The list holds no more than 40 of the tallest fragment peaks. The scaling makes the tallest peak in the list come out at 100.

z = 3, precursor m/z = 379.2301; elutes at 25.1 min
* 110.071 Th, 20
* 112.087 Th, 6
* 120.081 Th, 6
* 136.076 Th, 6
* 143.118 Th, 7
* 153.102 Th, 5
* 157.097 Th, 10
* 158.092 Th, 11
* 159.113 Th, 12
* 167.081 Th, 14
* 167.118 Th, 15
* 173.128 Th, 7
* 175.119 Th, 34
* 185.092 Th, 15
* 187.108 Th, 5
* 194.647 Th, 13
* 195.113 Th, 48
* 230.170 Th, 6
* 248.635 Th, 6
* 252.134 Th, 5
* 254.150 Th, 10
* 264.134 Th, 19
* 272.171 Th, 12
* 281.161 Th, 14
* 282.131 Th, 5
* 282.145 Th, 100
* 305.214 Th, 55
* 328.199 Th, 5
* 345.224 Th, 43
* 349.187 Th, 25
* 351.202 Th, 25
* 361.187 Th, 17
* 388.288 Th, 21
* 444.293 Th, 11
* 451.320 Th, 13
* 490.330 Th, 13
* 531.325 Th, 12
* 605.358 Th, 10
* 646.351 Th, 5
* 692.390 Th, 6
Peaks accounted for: 175.119 is y1 +R, 345.224 is y3 +GL, 444.293 is y4 +V, 531.325 is y5 +S, 646.351 is y6 +D, 490.330 is b2 +K[+304.2071]G, 605.358 is b3 +D, 692.390 is b4 +S, 158.092 is y1-17, 328.199 is y3-17, 112.087 is imm R-17, 305.214 is intact tag
Rank 1: K[+304.2071]GDSVGLR
Assignment confidence: fairly high
Calculated mass: 1134.6682 Da
Precursor mass error: +0.3 ppm
Backbone bonds with an ion: 5 of 7
Precursor neutral mass: 1134.668 Da
Residues whose order the peaks leave open: K1-G2, G6-L7

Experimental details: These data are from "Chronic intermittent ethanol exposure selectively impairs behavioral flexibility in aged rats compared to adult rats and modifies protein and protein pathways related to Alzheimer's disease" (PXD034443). The sample material stems from Rattus norvegicus. The proteins underwent trypsin digestion. Mass spectrometer: Q Exactive HF.